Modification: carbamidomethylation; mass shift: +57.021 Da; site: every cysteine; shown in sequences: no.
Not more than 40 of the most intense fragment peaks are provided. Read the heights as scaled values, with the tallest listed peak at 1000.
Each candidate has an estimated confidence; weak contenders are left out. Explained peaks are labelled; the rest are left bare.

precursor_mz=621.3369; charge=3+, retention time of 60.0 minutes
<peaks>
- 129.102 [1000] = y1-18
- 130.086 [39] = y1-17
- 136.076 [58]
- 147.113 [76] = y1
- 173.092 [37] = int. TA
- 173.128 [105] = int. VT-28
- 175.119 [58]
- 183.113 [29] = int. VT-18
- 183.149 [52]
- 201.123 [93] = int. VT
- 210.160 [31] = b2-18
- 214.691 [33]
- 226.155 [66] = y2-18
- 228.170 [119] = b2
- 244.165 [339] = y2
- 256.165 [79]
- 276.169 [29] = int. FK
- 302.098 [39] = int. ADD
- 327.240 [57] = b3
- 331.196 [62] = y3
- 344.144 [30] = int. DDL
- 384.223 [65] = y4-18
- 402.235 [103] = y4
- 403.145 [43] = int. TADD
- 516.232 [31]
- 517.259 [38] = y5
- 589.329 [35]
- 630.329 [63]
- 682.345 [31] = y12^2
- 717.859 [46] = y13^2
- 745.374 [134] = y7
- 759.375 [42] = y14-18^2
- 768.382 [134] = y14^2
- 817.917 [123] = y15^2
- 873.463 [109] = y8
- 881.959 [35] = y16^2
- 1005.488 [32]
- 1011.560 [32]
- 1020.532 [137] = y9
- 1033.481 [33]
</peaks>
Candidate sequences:
1. VKVTADDLFKDIDASPK	firm
PTMs: none
Error: +3.0 ppm
Explained intensity: 86%
Backbone bonds with an ion: 13 of 16
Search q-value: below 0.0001
Neutral mass: 1860.989 Da
Stretches of unproven order: D6-L8, D11-I12

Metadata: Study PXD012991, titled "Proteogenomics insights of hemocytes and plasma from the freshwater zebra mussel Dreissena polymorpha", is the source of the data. The analysed material came from Dreissena polymorpha. The digest was prepared with trypsin. The measurements were made on Q Exactive.